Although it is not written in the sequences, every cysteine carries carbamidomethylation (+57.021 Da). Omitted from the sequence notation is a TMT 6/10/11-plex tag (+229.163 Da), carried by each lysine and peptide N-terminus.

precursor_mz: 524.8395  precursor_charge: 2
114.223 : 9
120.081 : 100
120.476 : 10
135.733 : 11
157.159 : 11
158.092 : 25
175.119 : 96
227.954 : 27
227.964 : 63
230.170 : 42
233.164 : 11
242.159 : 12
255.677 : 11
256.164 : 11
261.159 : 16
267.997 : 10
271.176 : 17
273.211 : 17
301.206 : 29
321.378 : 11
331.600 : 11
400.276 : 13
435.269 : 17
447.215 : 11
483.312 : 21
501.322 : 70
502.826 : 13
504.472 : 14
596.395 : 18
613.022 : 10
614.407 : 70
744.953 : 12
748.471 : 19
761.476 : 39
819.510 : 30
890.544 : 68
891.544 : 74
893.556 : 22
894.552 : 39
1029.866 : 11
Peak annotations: y1 at 175.119, y3 at 435.269, y6 at 748.471, b1 at 301.206, b2 at 400.276, b3 at 501.322, b4 at 614.407, b5 at 761.476, y1-NH3 at 158.092, y2-NH3 at 271.176, b3-H2O at 483.312, b4-H2O at 596.395, a1 at 273.211, int. IF-CO at 233.164, int. IF at 261.159, F immonium at 120.081, whole tag at 230.170
Candidates, best first: {"AVTIFLR": "98%"}
Modifications: only the fixed ones; Chemical formula: C47[13C]4H86N11[15N]O11; Calculated mass: 1047.6644 Da; Share of listed intensity explained: 55%; Backbone bonds with an ion: 6 of 6; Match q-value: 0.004; Order not shown by the fragments: none

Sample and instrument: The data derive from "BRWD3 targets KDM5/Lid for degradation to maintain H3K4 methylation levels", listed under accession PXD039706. In terms of species, the sample is from Drosophila melanogaster. The sample: material: embryos; time: 18-24 h after egg laying; extract: anti-HA immunoprecipitation; mixed conditions: BRWD3-HA IP and Oregon-R control IP, 3 replicates each. Digestion of the proteins employed trypsin. Fragmentation was carried out by HCD, with Orbitrap Fusion as the instrument.